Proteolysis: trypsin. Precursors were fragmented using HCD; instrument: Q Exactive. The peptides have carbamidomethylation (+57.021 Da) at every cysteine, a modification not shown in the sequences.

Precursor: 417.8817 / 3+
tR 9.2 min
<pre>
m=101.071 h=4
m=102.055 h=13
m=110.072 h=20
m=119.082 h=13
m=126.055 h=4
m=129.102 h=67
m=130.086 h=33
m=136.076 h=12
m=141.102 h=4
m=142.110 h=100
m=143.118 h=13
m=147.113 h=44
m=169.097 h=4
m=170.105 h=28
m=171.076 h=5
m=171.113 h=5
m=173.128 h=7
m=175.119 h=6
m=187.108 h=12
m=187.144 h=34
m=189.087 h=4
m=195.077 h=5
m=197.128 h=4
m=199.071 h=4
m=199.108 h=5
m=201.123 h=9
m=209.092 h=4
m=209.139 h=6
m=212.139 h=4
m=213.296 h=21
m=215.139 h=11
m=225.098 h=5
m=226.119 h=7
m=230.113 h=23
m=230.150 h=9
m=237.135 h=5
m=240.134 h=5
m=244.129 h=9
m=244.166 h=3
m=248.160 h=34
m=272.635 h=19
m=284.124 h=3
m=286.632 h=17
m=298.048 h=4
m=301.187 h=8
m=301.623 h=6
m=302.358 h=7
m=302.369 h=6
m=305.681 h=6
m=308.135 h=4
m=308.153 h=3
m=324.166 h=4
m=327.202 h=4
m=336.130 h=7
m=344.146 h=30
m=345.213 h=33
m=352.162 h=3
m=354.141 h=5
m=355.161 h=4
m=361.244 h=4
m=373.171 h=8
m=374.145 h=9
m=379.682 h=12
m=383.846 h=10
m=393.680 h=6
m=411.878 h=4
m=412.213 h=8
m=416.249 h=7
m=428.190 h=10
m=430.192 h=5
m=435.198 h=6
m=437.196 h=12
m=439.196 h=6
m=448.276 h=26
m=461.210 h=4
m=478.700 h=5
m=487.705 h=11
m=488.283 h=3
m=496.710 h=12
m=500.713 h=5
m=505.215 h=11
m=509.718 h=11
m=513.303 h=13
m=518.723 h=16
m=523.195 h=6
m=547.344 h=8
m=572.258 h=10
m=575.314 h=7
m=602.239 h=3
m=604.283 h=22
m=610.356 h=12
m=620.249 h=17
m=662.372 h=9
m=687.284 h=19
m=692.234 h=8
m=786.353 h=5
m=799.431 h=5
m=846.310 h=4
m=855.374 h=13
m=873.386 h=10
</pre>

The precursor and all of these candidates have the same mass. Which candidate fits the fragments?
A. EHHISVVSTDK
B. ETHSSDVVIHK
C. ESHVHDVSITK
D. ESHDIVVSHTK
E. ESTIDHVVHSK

Answer: C
Series b and y, matched ions: 2 for A, 3 for B, 8 for C, 3 for D and 1 for E.

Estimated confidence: 0.99
Peak annotations: 102.055 a1, 110.072 immonium H, 129.102 y1-H2O, 130.086 y1-NH3, 147.113 y1, 189.087 a2, 199.071 b2-H2O, 230.150 y2-H2O, 248.160 y2, 286.632 b5-H2O(2+), 324.166 internal SHV, 336.130 b3-H2O, 344.146 b6-H2O(2+), 352.162 internal VHD, 354.141 b3, 361.244 y3, 393.680 b7-H2O(2+), 411.878 precursor-H2O(3+), 435.198 b4-H2O, 437.196 b8-H2O(2+), 439.196 internal HDVS, 448.276 y4, 547.344 y5, 572.258 b5-H2O, 662.372 y6, 687.284 b6-H2O, 786.353 b7-H2O, 799.431 y7, 873.386 b8-H2O